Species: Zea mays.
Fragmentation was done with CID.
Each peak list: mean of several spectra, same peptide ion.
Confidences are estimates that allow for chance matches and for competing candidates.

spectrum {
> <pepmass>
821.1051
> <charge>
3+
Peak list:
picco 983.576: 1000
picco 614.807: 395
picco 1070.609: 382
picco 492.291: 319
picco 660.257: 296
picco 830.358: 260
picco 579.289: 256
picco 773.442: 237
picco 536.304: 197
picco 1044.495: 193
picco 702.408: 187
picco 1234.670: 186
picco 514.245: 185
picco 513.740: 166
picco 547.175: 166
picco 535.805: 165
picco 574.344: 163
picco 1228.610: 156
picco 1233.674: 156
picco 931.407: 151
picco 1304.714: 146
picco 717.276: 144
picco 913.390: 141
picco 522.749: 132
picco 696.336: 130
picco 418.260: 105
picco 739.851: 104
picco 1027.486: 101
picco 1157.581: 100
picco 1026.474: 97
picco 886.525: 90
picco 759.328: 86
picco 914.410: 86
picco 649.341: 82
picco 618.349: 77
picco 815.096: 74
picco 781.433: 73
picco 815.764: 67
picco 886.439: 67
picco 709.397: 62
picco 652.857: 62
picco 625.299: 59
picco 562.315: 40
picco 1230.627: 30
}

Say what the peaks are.
y4 418.260
y6 574.344
y7 702.408
y8 773.442
y9 886.525
y10 983.576
y10 2+ 492.291
y11 1070.609
y11 2+ 535.805
y12 1233.674
y13 1304.714
y13 2+ 652.857
y14 2+ 709.397
b5 547.175
b6 660.257
b7 717.276
b8 830.358
b9 931.407
b10 1044.495
b11 1157.581
b12 1228.610
b9-H2O 913.390
b10-H2O 1026.474
p-H2O 3+ 815.096
y11 2+ iso1 536.304
b10-H2O iso1 1027.486
y12 iso1 1234.670

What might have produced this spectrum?
AAC(+57.02)DELGITLIAYSPIAQGVLTGK
How sure: 0.99

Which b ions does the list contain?
b5, b6, b7, b8, b9, b10, b11 and b12.

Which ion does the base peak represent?
Assignment for m/z 983.576: y10, i.e. the last 10 residues (PIAQGVLTGK), charge 1+.